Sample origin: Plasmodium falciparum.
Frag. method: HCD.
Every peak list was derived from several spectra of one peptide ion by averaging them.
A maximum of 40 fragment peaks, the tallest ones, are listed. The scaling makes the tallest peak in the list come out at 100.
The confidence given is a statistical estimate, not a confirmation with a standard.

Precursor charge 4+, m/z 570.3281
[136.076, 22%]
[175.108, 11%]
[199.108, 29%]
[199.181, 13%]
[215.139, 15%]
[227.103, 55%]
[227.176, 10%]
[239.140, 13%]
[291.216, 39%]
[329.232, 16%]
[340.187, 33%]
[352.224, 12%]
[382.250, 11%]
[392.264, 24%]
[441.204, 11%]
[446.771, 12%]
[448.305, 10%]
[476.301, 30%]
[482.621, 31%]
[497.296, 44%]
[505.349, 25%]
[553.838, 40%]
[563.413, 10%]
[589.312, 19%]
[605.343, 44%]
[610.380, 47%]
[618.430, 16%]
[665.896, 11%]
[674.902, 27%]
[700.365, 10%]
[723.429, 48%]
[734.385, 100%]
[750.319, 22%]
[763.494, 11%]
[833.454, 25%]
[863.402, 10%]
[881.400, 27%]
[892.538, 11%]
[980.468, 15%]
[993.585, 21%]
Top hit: [iTRAQ4plex]-ALFEEVPELLTEAEK[iTRAQ4plex]K[iTRAQ4plex]
Match probability: 99%
PTMs: an iTRAQ 4-plex tag on the N-terminus, an iTRAQ 4-plex tag on K15 and an iTRAQ 4-plex tag on K16 | Molecular formula: C96[13C]9H172N21[15N]3O31 | Theoretical neutral mass: 2277.2833 Da
Matched peaks:
[136.076, 22%] "?"
[175.108, 11%] "?"
[199.108, 29%] "internal PE-CO"
[199.181, 13%] "internal LL-CO"
[215.139, 15%] "internal LT"
[227.103, 55%] "internal PE"
[227.176, 10%] "internal LL"
[239.140, 13%] "?"
[291.216, 39%] "y1"
[329.232, 16%] "b2"
[340.187, 33%] "internal PEL"
[352.224, 12%] "?"
[382.250, 11%] "y4++"
[392.264, 24%] "?"
[441.204, 11%] "?"
[446.771, 12%] "y5++"
[448.305, 10%] "a3"
[476.301, 30%] "b3"
[482.621, 31%] "y10+++"
[497.296, 44%] "y6++"
[505.349, 25%] "?"
[553.838, 40%] "y7++"
[563.413, 10%] "y2"
[589.312, 19%] "?"
[605.343, 44%] "b4"
[610.380, 47%] "y8++"
[618.430, 16%] "?"
[665.896, 11%] "y9-H2O++"
[674.902, 27%] "y9++"
[700.365, 10%] "?"
[723.429, 48%] "y10++"
[734.385, 100%] "b5"
[750.319, 22%] "?"
[763.494, 11%] "y4"
[833.454, 25%] "b6"
[863.402, 10%] "?"
[881.400, 27%] "?"
[892.538, 11%] "y5"
[980.468, 15%] "?"
[993.585, 21%] "y6"